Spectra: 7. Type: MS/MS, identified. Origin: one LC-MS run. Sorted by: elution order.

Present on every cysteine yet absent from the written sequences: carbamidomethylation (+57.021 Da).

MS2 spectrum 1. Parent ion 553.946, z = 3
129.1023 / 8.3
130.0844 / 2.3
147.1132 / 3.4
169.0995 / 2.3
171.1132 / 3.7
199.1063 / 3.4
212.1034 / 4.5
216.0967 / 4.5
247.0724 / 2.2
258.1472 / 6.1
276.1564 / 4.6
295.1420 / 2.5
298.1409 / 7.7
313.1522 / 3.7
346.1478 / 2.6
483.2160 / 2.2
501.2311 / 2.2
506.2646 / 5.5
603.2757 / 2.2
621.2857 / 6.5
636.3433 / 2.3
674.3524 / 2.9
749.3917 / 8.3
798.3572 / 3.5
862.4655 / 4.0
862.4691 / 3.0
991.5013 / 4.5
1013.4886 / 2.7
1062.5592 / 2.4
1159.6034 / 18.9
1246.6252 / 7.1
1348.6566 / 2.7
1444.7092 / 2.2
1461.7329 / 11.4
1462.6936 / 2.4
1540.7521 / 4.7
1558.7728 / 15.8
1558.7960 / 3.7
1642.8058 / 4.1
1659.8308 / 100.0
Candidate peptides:
1. TPNTSPAELKDMVEK [99%]
Chemical formula: C70H118N18O26S | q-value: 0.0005 | From protein: Vitamin D-binding protein (Gc, P21614) | Precursor neutral mass: 1658.816 Da
Identified fragments:
129.10	y1-H2O
130.08	y1-NH3
147.11	y1
171.11	a2
199.11	b2
212.10	int(PN)
216.10	int(NT)
247.07	int(DM)
258.15	y2-H2O
276.16	y2
295.14	b3-H2O
298.14	int(PAE)
313.15	b3
483.22	b5-H2O
501.23	b5
506.26	y4
603.28	y5-H2O
621.29	y5
674.35	y12++
749.39	y6
798.36	b8
862.47	y7
991.50	y8
1062.56	y9
1159.60	y10
1246.63	y11
1444.71	y13-NH3
1461.73	y13
1540.75	y14-H2O
1558.77	y14
1659.83	precursor

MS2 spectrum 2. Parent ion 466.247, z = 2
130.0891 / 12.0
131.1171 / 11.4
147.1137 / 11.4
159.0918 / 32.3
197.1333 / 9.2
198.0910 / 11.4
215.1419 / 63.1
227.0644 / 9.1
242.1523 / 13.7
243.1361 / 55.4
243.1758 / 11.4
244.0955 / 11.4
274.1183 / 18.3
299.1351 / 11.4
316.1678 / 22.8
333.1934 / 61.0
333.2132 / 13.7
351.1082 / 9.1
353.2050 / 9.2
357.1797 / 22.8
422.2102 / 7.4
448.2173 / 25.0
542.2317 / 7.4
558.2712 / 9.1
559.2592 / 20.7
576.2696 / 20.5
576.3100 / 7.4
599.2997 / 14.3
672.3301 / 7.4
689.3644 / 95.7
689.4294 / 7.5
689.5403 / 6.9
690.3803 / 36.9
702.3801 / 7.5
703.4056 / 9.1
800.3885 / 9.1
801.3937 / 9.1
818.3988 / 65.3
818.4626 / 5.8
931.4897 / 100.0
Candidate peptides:
1. LELQDWK [99%]
Chemical formula: C43H66N10O13 | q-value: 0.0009 | From protein: Angiopoietin-related protein 3 (Angptl3, Q9R182) | Precursor neutral mass: 930.479 Da
Identified fragments:
147.11	y1
159.09	immonium W
215.14	a2
242.15	int(LQ)
243.14	b2
316.17	y2-NH3
333.19	y2
357.18	int(LQD)
448.22	y3
558.27	y4-H2O
559.26	y4-NH3
576.27	y4
599.30	b5
672.33	y5-NH3
689.36	y5
800.39	y6-H2O
801.39	y6-NH3
818.40	y6
931.49	precursor

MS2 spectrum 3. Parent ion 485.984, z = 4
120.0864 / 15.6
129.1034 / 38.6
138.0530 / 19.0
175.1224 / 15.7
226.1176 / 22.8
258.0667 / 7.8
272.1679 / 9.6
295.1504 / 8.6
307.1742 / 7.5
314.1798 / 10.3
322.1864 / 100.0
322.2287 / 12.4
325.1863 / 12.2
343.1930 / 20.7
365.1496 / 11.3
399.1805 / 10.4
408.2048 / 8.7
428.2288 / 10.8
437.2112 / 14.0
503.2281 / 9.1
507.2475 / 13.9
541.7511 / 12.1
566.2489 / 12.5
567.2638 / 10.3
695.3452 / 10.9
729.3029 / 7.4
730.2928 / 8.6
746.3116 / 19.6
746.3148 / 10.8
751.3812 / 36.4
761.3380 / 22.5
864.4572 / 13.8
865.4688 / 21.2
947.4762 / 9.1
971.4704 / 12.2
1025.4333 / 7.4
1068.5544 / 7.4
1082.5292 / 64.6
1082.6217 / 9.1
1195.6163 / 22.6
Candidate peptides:
1. DKVCNELAM[Oxidation]LGKEDFR [99%]
Chemical formula: C81H133N23O28S2 | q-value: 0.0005 | From protein: Vitamin D-binding protein (Gc, P21614) | Precursor neutral mass: 1939.907 Da
Identified fragments:
175.12	y1
226.12	b2-H2O
322.19	y2
325.19	b3-H2O
343.19	b3
365.15	b6-NH3++
437.21	y3
503.23	b4
566.25	y4
746.31	b6
751.38	y6
864.46	y7
1082.53	y9
1195.62	y10

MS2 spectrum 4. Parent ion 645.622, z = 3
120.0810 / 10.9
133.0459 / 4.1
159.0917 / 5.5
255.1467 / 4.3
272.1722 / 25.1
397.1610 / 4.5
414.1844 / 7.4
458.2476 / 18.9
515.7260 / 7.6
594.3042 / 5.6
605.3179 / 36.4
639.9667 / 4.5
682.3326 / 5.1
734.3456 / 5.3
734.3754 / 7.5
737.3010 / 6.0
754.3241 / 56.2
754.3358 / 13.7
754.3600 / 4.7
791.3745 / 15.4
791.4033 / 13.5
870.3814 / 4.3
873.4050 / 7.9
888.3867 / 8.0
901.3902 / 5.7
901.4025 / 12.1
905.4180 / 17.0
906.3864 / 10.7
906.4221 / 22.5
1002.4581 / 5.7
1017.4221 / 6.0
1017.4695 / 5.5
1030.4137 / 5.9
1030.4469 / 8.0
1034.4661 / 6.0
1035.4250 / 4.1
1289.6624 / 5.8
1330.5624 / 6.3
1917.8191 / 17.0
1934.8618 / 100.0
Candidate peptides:
1. CPRPQDFENGEFWPR [99%]
Chemical formula: C86H119N25O25S | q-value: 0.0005 | Precursor neutral mass: 1933.844 Da
Identified fragments:
120.08	immonium F
159.09	immonium W
255.15	y2-NH3
272.17	y2
397.16	b3-NH3
414.18	b3
458.25	y3
515.73	b8++
594.30	int(PRPQD)
605.32	y4
734.38	y5
737.30	b6-NH3
754.34	b6
791.37	y6
873.41	a7
888.39	y7-NH3
901.40	b7
905.42	y7
1030.45	b8
1034.47	y8
1330.56	b11
1934.86	precursor

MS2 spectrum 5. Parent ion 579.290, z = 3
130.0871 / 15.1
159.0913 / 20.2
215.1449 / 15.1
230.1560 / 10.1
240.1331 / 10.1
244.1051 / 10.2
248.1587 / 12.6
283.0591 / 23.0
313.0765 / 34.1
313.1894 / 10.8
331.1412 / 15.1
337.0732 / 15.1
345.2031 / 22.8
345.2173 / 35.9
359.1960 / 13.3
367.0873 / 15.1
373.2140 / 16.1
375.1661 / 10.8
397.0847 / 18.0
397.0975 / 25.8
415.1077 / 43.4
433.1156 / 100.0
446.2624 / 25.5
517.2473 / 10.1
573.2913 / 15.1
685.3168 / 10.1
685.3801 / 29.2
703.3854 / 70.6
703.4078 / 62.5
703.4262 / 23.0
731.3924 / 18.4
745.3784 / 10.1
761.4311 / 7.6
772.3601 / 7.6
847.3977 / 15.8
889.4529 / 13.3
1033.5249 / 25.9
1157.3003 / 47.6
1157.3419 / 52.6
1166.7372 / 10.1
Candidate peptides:
1. LGSTCLASGWGSITPTK [90%]
Chemical formula: C75H122N20O25S | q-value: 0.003 | Precursor neutral mass: 1734.848 Da
Identified fragments:
130.09	y1-NH3
159.09	immonium W
240.13	b3-H2O
248.16	y2
331.14	int(SGW)
345.22	y3
359.20	b4
446.26	y4
573.29	precursor-H2O+++
685.38	y7-H2O
703.41	y7
772.36	b8-H2O
847.40	b9
1033.52	y10

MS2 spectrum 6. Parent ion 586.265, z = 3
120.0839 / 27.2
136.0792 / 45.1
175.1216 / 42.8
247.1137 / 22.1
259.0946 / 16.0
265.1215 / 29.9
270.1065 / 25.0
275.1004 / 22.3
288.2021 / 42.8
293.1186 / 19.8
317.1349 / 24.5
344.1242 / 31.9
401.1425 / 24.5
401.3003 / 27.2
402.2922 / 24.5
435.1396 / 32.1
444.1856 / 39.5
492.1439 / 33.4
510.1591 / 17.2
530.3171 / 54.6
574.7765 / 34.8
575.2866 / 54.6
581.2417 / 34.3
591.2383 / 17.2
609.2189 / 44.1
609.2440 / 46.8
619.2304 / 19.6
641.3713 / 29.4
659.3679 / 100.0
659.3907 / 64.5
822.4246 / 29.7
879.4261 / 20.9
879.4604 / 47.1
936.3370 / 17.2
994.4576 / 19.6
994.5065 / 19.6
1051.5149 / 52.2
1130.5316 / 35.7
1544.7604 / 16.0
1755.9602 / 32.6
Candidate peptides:
1. EYCGVPGDGYEELIR [99%]
Chemical formula: C76H113N19O27S | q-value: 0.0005 | From protein: Protein AMBP (Ambp, Q07456) | Precursor neutral mass: 1755.773 Da
Identified fragments:
175.12	y1
259.09	int(EE)
265.12	a2
270.11	int(PGD)
275.10	b2-H2O
288.20	y2
293.12	b2
435.14	b3-H2O
510.16	b4
574.78	y10++
581.24	a5
609.24	b5
641.37	y5-H2O
659.37	y5
822.42	y6
879.46	y7
1051.51	y9
1130.53	y10-H2O

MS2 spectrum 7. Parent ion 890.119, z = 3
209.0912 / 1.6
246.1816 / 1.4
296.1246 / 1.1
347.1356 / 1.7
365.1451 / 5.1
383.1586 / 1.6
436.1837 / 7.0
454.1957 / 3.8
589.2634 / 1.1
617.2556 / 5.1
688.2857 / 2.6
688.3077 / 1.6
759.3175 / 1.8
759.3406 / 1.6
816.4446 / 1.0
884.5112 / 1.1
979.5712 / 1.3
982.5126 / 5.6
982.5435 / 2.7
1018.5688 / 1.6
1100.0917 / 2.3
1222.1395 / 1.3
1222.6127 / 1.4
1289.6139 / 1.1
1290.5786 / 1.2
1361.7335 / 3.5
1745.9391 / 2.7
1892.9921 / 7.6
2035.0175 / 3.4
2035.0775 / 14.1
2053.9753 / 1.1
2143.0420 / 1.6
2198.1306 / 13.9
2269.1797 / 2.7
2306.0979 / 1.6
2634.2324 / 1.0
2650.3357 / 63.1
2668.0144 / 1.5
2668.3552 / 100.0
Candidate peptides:
1. QPSSAYAAFNNRPPSTWLTAYVVK [90%]
Chemical formula: C123H182N32O35 | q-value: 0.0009 | From protein: Complement C3 (C3, P01027) | Precursor neutral mass: 2667.335 Da
Identified fragments:
209.09	b2-NH3
246.18	y2
296.12	b3-NH3
383.16	b4-NH3
454.20	b5-NH3
617.26	b6-NH3
688.29	b7-NH3
759.34	b8-NH3
816.44	y14++
979.57	y8
982.51	y17++
1222.14	y22++
1289.61	b12-H2O
1290.58	b12-NH3
1361.73	y12
1745.94	y15
1892.99	y16
2035.08	y18
2143.04	b20-H2O
2198.13	y19
2269.18	y20
2306.10	b21-H2O
2668.36	precursor

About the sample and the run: Sample from Mus musculus. The study identifies urinary proteins that rise when proximal tubular endocytic uptake via megalin is lost. Urine from conditional megalin knockout mice was compared with control mice, and urine from cilastatin-treated C57BL/6J mice with vehicle-treated mice, with four mice per group and two injections per sample. Conditions of this sample: material: urine. The protein sample was treated with trypsin for digestion. The instrument used was TripleTOF 5600.